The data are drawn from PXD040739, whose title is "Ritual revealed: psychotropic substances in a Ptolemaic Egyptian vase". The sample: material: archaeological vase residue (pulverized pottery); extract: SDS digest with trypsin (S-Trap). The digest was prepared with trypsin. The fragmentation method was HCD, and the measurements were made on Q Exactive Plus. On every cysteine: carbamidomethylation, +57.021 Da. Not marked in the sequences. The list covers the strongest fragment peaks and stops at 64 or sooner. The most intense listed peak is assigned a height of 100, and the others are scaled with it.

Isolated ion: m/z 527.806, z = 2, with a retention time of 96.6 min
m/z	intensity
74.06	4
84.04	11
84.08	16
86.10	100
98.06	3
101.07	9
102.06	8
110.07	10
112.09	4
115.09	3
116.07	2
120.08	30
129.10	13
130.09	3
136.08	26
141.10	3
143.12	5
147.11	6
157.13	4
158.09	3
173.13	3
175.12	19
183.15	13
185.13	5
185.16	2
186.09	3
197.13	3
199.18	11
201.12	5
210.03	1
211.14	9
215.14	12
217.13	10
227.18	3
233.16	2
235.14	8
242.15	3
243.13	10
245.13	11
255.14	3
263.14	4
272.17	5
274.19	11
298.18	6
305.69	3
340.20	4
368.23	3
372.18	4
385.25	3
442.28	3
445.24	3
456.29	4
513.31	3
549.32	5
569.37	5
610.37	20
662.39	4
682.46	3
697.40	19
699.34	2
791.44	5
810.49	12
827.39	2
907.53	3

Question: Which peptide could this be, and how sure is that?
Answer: SLPFPAPGLR
Estimated confidence: 0.98
Not ruled out: none close

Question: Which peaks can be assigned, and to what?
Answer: 86.10 = imm(L/I), 112.09 = imm(R-NH3), 120.08 = imm(F), 158.09 = y1-NH3, 173.13 = a2, 175.12 = y1, 201.12 = b2, 298.18 = b3, 305.69 = y6++, 442.28 = y4, 445.24 = b4, 513.31 = y5, 610.37 = y6

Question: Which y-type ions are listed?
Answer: y1, y4, y5 and y6.